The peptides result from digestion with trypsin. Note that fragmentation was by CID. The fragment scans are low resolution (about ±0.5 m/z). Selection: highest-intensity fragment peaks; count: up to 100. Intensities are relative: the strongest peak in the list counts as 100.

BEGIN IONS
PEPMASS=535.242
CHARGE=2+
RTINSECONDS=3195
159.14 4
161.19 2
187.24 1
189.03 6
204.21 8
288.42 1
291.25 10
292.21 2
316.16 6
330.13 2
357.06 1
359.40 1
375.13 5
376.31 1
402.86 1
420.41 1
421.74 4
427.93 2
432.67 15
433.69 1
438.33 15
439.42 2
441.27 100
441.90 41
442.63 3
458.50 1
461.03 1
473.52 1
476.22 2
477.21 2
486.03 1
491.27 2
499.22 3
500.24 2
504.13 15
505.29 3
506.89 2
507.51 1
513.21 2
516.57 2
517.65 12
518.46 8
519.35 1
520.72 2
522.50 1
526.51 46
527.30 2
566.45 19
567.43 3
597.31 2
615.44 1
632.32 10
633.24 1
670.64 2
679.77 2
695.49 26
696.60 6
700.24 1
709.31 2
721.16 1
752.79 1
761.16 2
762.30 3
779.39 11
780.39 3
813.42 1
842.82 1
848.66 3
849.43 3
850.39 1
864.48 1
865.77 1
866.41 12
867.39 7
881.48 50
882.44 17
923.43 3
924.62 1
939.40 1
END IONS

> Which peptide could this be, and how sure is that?
GMWEQFSGK
Confidence in the match: 99%

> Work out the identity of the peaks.
m/z 204.21: y2
m/z 291.25: y3
m/z 438.33: y4
m/z 566.45: y5
m/z 695.49: y6
m/z 881.48: y7
m/z 441.27: y7(2+)
m/z 189.03: b2
m/z 375.13: b3
m/z 504.13: b4
m/z 632.32: b5
m/z 779.39: b6
m/z 866.41: b7
m/z 923.43: b8
m/z 762.30: b6-17
m/z 161.19: a2
m/z 476.22: a4
m/z 526.51: parent-18(2+)
m/z 159.14: immonium W
m/z 376.31: b3+i
m/z 439.42: y4+i
m/z 505.29: b4+i
m/z 567.43: y5+i
m/z 633.24: b5+i
m/z 696.60: y6+i
m/z 780.39: b6+i
m/z 867.39: b7+i
m/z 882.44: y7+i
m/z 924.62: b8+i

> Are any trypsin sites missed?
None.

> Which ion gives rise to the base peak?
The identity of the m/z 441.27 peak is y7(2+): the last 7 residues (WEQFSGK), charge 2+.